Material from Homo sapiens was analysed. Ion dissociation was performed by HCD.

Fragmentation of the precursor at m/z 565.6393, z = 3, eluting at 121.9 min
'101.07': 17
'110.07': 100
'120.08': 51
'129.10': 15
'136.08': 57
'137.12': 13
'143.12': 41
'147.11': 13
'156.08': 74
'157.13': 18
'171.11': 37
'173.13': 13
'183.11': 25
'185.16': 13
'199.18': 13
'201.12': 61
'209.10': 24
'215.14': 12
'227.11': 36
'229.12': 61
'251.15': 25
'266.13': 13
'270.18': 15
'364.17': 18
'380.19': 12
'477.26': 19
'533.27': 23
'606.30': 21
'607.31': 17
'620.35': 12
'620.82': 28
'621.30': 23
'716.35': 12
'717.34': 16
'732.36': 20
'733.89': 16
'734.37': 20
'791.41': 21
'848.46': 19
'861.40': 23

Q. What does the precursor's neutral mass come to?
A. The neutral mass is 1693.896 Da, from (m/z − 1.00728) × 3.

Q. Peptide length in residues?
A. 14 residues.

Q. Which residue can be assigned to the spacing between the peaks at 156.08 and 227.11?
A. The interval measures 71.03 and matches alanine (A), residue mass 71.04.

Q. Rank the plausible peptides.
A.
* LDLLHQQLQELHAH, high

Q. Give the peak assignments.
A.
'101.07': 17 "Q immonium"
'110.07': 100 "H immonium"
'120.08': 51 "unassigned"
'129.10': 15 "unassigned"
'136.08': 57 "unassigned"
'137.12': 13 "unassigned"
'143.12': 41 "unassigned"
'147.11': 13 "unassigned"
'156.08': 74 "y1"
'157.13': 18 "unassigned"
'171.11': 37 "unassigned"
'173.13': 13 "unassigned"
'183.11': 25 "unassigned"
'185.16': 13 "unassigned"
'199.18': 13 "unassigned"
'201.12': 61 "a2"
'209.10': 24 "y2-H2O"
'215.14': 12 "unassigned"
'227.11': 36 "y2"
'229.12': 61 "b2"
'251.15': 25 "internal LH"
'266.13': 13 "internal HQ"
'270.18': 15 "unassigned"
'364.17': 18 "y3"
'380.19': 12 "internal ELH"
'477.26': 19 "y4"
'533.27': 23 "unassigned"
'606.30': 21 "y5"
'607.31': 17 "unassigned"
'620.35': 12 "unassigned"
'620.82': 28 "y10++"
'621.30': 23 "unassigned"
'716.35': 12 "y6-H2O"
'717.34': 16 "y6-NH3"
'732.36': 20 "unassigned"
'733.89': 16 "y12++"
'734.37': 20 "unassigned"
'791.41': 21 "y13++"
'848.46': 19 "b7"
'861.40': 23 "unassigned"